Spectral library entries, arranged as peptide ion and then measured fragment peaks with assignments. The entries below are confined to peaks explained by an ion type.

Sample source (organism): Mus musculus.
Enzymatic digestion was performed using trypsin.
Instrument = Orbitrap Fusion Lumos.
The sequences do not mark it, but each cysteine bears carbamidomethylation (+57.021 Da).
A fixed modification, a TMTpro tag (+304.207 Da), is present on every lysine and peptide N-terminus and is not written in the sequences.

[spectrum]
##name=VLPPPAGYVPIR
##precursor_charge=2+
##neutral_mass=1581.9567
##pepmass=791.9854
[1179.69,0.31] (y11)
[1066.60,1.00] (y10)
[1049.58,0.19] (y10-NH3)
[969.55,0.22] (y9)
[952.52,0.10] (y9-NH3)
[872.50,0.11] (y8)
[704.41,0.05] (y6)
[585.30,0.16] (internal PPAGYV)
[583.29,0.16] (internal PPPAGY)
[517.37,0.35] (b2)
[489.37,0.06] (a2)
[486.23,0.11] (internal PPAGY)
[420.22,0.05] (internal PPPAG)
[404.28,0.71] (b1)
[385.25,0.15] (y3)
[376.29,0.35] (a1)
[368.23,0.11] (y3-NH3)
[363.20,0.07] (internal PPPA)
[305.21,0.22] (cleaved tag)
[226.12,0.05] (internal PAG)
[175.12,0.17] (y1)
[136.08,0.07] (immonium Y)
Chance of being right: 99%